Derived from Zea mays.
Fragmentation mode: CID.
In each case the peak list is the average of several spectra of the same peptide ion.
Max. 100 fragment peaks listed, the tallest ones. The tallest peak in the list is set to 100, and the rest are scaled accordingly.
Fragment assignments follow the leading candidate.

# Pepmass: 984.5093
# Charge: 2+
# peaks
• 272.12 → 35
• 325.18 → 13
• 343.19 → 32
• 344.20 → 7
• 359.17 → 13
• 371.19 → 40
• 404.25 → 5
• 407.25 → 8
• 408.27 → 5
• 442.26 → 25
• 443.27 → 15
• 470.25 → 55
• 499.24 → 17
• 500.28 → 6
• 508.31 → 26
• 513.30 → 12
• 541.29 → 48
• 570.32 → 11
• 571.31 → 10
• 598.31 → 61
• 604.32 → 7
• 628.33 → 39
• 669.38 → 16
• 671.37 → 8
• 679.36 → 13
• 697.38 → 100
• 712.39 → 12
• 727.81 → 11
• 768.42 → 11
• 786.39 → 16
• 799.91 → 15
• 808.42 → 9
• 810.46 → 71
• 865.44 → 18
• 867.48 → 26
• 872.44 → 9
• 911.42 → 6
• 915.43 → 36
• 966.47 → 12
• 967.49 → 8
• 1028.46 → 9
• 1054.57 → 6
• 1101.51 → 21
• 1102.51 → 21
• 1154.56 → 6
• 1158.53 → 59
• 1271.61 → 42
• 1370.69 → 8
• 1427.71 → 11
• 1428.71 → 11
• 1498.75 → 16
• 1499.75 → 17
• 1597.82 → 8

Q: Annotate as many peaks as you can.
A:
b(8) 697.38
b(9) 810.46
b(7) 598.31
y(9) 1158.53
b(5) 470.25
b(6) 541.29
y(10) 1271.61
b(4) 371.19
y(7) 915.43
b(3) 272.12
a(4) 343.19
y(4) 508.31
b(10) 867.48
a(5) 442.26
y(8) 13C 1102.51
y(8) 1101.51
y(13) 13C 1499.75
y(6) 786.39
y(13) 1498.75
a(8) 669.38
a(5) 13C 443.27
b(8)-H2O 679.36
a(6) 513.30
y(12) 13C 1428.71
y(12) 1427.71
a(7) 570.32
y(3) 407.25
y(14) 1597.82
y(5) 671.37
y(11) 1370.69

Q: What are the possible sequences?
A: VGDVVAGVLGWEDYTLFK
Posterior probability: 0.99